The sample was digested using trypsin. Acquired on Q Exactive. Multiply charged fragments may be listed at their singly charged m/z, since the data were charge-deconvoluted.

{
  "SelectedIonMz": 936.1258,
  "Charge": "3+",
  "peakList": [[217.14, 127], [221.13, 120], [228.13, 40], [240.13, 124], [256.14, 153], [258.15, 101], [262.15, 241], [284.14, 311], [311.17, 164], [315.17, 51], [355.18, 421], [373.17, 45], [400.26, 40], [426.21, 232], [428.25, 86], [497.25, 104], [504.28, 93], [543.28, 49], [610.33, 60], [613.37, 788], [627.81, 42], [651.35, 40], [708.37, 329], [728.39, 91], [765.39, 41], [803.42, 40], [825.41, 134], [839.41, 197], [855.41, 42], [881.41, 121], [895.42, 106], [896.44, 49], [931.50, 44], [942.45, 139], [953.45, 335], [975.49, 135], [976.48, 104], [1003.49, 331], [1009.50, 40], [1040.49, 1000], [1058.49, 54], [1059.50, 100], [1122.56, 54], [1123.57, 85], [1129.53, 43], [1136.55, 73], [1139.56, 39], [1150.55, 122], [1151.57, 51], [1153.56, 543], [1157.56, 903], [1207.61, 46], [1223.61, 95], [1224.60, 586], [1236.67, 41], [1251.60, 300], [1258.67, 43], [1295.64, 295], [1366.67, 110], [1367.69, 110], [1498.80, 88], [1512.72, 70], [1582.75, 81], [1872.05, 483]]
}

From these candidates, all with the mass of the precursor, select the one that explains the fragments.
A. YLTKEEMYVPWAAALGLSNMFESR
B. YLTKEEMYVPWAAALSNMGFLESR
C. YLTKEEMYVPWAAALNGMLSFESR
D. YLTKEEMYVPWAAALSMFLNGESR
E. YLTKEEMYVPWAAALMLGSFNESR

B; YLTKEEMYVPWAAALSNMGFLESR. b and y ions matched to peaks: 12 for A, 17 for B, 12 for C, 13 for D and 13 for E.

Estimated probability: 99%
Marked peaks:
| m/z | ion |
|---|---|
| 240.13 | internal KE-H2O |
| 256.14 | internal PW-CO |
| 258.15 | internal KE |
| 262.15 | y2 |
| 284.14 | internal PW |
| 315.17 | internal LSN |
| 355.18 | internal PWA |
| 426.21 | internal PWAA |
| 497.25 | internal PWAAA |
| 504.28 | y4 |
| 610.33 | internal PWAAAL |
| 627.81 | b10(2+) |
| 651.35 | y5 |
| 708.37 | y6 |
| 825.41 | y15(2+) |
| 839.41 | y7 |
| 895.42 | b7 |
| 953.45 | y8 |
| 1040.49 | y9 |
| 1058.49 | b8 |
| 1136.55 | y10-NH3 |
| 1153.56 | y10 |
| 1157.56 | b9 |
| 1224.60 | y11 |
| 1295.64 | y12 |
| 1366.67 | y13 |
| 1367.69 | y13 13C |
| 1582.75 | b13 |